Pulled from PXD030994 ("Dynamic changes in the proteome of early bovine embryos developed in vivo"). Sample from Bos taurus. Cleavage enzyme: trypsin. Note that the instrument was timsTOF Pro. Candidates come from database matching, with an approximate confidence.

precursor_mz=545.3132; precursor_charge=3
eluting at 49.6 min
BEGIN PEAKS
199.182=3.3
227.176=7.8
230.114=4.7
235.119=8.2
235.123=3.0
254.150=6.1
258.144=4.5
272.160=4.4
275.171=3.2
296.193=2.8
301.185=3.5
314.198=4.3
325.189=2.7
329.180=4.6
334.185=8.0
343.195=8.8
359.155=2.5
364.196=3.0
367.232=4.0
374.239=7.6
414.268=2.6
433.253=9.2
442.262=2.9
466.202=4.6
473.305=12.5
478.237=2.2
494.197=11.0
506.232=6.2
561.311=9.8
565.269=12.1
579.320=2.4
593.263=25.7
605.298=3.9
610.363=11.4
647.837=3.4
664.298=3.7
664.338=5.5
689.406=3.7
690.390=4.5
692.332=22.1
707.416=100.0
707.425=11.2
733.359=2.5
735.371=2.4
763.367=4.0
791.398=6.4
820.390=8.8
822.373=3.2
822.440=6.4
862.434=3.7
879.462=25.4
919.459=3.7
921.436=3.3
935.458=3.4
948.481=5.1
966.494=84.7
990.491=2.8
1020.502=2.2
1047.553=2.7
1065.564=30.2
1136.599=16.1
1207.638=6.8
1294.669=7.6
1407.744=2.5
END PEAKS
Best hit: LLLSAAVSGDPHVVQK
Match probability: 99%
PTMs: none | Elemental formula: C73H124N20O22 | Precursor mass error: -1.3 ppm | Backbone bonds with an ion: 13 of 15 | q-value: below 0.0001 | Neutral mass: 1632.918 Da | Residues the ladder does not order: Q15-K16
Ion assignments: 199.18 = a2 | 227.18 = b2 | 230.11 = internal SAA | 235.12 = internal PH | 254.15 = internal LSA-H2O | 258.14 = y2-NH3 | 272.16 = internal LSA | 275.17 = y2 | 329.18 = internal SAAV | 334.19 = internal PHV | 343.20 = internal LSAA | 359.16 = internal VSGD | 374.24 = y3 | 433.25 = internal PHVV | 473.31 = y4 | 561.31 = internal PHVVQ | 610.36 = y5 | 647.84 = y13^2+ | 690.39 = y6-NH3 | 707.42 = y6 | 822.44 = y7 | 862.43 = y8-NH3 | 879.46 = y8 | 948.48 = y9-H2O | 966.49 = y9 | 1047.55 = y10-H2O | 1065.56 = y10 | 1136.60 = y11 | 1207.64 = y12 | 1294.67 = y13 | 1407.74 = y14